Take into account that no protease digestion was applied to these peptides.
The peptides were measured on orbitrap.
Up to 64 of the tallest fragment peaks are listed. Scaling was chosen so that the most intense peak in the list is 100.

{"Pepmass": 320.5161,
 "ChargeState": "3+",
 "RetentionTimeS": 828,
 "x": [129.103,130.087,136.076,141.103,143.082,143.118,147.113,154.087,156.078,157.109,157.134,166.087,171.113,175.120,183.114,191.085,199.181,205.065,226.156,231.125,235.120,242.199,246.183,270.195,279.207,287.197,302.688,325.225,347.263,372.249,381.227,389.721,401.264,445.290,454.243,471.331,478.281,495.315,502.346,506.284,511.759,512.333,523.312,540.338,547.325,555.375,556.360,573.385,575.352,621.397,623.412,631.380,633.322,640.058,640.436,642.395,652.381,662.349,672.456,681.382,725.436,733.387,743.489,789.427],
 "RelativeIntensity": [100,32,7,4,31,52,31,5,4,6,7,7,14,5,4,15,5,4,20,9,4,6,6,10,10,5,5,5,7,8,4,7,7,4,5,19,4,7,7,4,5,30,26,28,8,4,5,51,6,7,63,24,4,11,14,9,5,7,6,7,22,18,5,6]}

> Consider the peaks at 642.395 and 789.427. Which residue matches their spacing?
A gap of 147.032 fits methionine (M) with oxidation, residue mass 147.035.

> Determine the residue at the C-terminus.
K, lysine.

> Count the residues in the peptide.
Its length is 9 residues.

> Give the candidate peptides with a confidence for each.
#1 AVM(+15.99)GNPKVK [confident, 99%]

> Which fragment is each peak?
y1 147.113, y2 246.183, y4 471.331, y6 642.395, y7 789.427, b2 171.113, y1-H2O 129.103, y1-NH3 130.087, y7-CH4SO 725.436, a2 143.118

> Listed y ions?
y1, y2, y4, y6 and y7.